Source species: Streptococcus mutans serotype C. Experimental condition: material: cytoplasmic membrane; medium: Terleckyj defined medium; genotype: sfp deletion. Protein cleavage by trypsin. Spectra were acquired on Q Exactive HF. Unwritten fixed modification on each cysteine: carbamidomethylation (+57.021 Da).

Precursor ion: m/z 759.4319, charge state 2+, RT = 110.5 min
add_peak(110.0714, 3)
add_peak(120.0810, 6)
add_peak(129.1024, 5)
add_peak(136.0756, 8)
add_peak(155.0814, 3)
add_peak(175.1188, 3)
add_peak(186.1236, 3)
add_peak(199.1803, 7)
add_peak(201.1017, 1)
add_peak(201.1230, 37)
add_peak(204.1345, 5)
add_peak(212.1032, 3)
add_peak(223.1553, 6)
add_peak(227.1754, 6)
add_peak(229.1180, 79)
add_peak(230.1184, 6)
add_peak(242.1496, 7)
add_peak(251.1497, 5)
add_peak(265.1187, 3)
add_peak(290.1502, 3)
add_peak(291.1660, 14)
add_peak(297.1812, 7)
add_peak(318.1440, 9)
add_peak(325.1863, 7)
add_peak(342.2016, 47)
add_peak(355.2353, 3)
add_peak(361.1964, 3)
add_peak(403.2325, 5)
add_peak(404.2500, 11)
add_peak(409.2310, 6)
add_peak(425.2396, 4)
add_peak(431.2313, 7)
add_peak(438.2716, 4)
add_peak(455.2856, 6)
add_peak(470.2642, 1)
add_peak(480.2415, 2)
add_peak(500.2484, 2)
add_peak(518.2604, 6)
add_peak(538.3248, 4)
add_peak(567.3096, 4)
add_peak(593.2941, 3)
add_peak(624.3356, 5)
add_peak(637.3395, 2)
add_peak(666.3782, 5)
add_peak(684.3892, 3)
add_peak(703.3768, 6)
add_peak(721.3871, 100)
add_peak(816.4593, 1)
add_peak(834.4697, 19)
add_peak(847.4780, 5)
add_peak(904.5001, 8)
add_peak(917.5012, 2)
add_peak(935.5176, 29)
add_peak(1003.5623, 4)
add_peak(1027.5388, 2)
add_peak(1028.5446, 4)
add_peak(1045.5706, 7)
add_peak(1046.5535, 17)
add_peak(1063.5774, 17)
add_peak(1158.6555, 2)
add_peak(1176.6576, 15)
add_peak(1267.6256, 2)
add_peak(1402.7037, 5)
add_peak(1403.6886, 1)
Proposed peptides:
  DLLLQTLPGYLSGK (very high)
Chemical formula: C70H116N16O21
Theoretical neutral mass: 1516.8501 Da
Precursor error: -0.6 ppm
Explained intensity: 81%
Backbone bonds with an ion: 11 of 13
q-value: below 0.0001
Protein: Methionyl-tRNA formyltransferase (fmt, Q8DVK4)
Measured neutral mass: 1516.849 Da
Assignments:
add_peak(110.0714, 3) "?"
add_peak(120.0810, 6) "?"
add_peak(129.1024, 5) "y1-H2O"
add_peak(136.0756, 8) "imm. Y"
add_peak(155.0814, 3) "int. PG"
add_peak(175.1188, 3) "?"
add_peak(186.1236, 3) "y2-H2O"
add_peak(199.1803, 7) "int. LL-CO"
add_peak(201.1017, 1) "?"
add_peak(201.1230, 37) "a2"
add_peak(204.1345, 5) "y2"
add_peak(212.1032, 3) "?"
add_peak(223.1553, 6) "?"
add_peak(227.1754, 6) "int. LL"
add_peak(229.1180, 79) "b2"
add_peak(230.1184, 6) "?"
add_peak(242.1496, 7) "int. LQ"
add_peak(251.1497, 5) "?"
add_peak(265.1187, 3) "?"
add_peak(290.1502, 3) "?"
add_peak(291.1660, 14) "y3"
add_peak(297.1812, 7) "?"
add_peak(318.1440, 9) "int. PGY"
add_peak(325.1863, 7) "?"
add_peak(342.2016, 47) "b3"
add_peak(355.2353, 3) "int. LLQ"
add_peak(361.1964, 3) "y7^2"
add_peak(403.2325, 5) "?"
add_peak(404.2500, 11) "y4"
add_peak(409.2310, 6) "?"
add_peak(425.2396, 4) "?"
add_peak(431.2313, 7) "int. LPGY"
add_peak(438.2716, 4) "?"
add_peak(455.2856, 6) "b4"
add_peak(470.2642, 1) "?"
add_peak(480.2415, 2) "?"
add_peak(500.2484, 2) "?"
add_peak(518.2604, 6) "int. PGYLS"
add_peak(538.3248, 4) "?"
add_peak(567.3096, 4) "y5"
add_peak(593.2941, 3) "?"
add_peak(624.3356, 5) "y6"
add_peak(637.3395, 2) "?"
add_peak(666.3782, 5) "b6-H2O"
add_peak(684.3892, 3) "b6"
add_peak(703.3768, 6) "y7-H2O"
add_peak(721.3871, 100) "y7"
add_peak(816.4593, 1) "y8-H2O"
add_peak(834.4697, 19) "y8"
add_peak(847.4780, 5) "?"
add_peak(904.5001, 8) "?"
add_peak(917.5012, 2) "y9-H2O"
add_peak(935.5176, 29) "y9"
add_peak(1003.5623, 4) "?"
add_peak(1027.5388, 2) "?"
add_peak(1028.5446, 4) "?"
add_peak(1045.5706, 7) "y10-H2O"
add_peak(1046.5535, 17) "y10-NH3"
add_peak(1063.5774, 17) "y10"
add_peak(1158.6555, 2) "y11-H2O"
add_peak(1176.6576, 15) "y11"
add_peak(1267.6256, 2) "?"
add_peak(1402.7037, 5) "?"
add_peak(1403.6886, 1) "?"
Probable co-eluting peptide: YEQDEEFMSLVGPLIDHPR, 3+, precursor 759.03. Ions: 175.1188 y1, 409.2310 y3, 637.3395 y5, 847.4780 y7, 904.5001 y8, 1003.5623 y9